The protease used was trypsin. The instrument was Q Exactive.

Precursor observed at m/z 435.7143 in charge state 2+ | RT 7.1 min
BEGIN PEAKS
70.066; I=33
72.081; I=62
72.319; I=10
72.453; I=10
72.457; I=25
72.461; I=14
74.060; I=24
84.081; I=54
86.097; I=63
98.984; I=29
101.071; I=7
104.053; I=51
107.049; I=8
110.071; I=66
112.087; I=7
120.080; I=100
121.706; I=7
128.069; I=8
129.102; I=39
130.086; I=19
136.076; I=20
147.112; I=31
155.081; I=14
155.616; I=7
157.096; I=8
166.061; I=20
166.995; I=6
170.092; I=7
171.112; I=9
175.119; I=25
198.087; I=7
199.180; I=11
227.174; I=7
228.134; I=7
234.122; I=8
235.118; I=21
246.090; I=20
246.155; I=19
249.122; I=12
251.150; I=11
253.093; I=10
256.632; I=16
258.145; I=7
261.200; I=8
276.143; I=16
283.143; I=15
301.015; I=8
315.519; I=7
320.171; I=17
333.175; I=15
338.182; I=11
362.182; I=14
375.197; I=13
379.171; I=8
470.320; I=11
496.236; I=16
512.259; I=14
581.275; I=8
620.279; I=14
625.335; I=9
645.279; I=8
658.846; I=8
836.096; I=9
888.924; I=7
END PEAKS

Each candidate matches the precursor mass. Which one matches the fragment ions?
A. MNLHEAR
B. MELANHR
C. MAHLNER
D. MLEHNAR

Candidate A. Matched b and y ions per candidate: 8 for A, 1 for B, 1 for C and 2 for D.

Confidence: near certain
What each peak is:
175.12	y1 +R
246.16	y2 +A
375.20	y3 +E
512.26	y4 +H
256.63	y4++
625.34	y5 +L
246.09	b2 +MN
496.24	b4 +LH
86.10	imm. L/I
104.05	imm. M
110.07	imm. H
112.09	imm. R-NH3